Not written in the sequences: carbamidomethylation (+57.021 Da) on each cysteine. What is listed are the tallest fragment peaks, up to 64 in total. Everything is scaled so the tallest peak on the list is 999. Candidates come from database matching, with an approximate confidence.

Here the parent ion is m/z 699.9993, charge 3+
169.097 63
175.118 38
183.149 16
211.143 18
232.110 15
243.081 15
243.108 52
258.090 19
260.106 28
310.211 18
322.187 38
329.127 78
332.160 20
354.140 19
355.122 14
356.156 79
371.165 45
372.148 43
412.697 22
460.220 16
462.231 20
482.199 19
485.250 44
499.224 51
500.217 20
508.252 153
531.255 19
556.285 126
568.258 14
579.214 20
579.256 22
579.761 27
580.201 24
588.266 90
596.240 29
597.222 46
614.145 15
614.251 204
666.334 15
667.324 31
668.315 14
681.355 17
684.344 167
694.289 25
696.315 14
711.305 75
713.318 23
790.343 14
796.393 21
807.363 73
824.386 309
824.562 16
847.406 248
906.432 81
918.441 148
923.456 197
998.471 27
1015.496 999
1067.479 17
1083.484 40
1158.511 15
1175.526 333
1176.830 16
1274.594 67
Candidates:
#1 NQQQDPLVCPAYQAYFR (prob. 99%)
Modifications: only the fixed ones | Elemental formula: C93H136N26O28S | Mass error: +1.1 ppm | Share of listed intensity explained: 90% | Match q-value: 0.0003 | Observed mass: 2096.976 Da
Fragment ions:
169.097 63 int(PA)
175.118 38 y1
183.149 16 int(PL-CO)
211.143 18 int(PL)
232.110 15 int(VC-CO)
243.081 15 ?
243.108 52 b2
258.090 19 int(CP)
260.106 28 int(VC)
310.211 18 int(PLV)
322.187 38 y2
329.127 78 int(CPA)
332.160 20 int(PAY)
354.140 19 b3-NH3
355.122 14 ?
356.156 79 ?
371.165 45 b3
372.148 43 int(QQD)
412.697 22 ?
460.220 16 int(PAYQ)
462.231 20 ?
482.199 19 b4-NH3
485.250 44 y3
499.224 51 b4
500.217 20 ?
508.252 153 y8++
531.255 19 int(PAYQA)
556.285 126 y4
568.258 14 ?
579.214 20 ?
579.256 22 ?
579.761 27 ?
580.201 24 ?
588.266 90 y9++
596.240 29 b5-H2O
597.222 46 b5-NH3
614.145 15 ?
614.251 204 b5
666.334 15 ?
667.324 31 y5-NH3
668.315 14 ?
681.355 17 ?
684.344 167 y5
694.289 25 ?
696.315 14 ?
711.305 75 b6
713.318 23 ?
790.343 14 ?
796.393 21 a7
807.363 73 b7-NH3
824.386 309 b7
824.562 16 ?
847.406 248 y6
906.432 81 b8-NH3
918.441 148 y7
923.456 197 b8
998.471 27 y8-NH3
1015.496 999 y8
1067.479 17 ?
1083.484 40 b9
1158.511 15 ?
1175.526 333 y9
1176.830 16 ?
1274.594 67 y10

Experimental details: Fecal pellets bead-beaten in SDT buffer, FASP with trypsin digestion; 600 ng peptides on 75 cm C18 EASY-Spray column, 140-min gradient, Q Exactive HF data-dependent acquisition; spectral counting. Sample conditions: strain: C57BL/6J; material: feces; treatment: 20% casein protein diet. Digestion protease: trypsin. Fragment spectra were generated by HCD and measured on Q Exactive HF.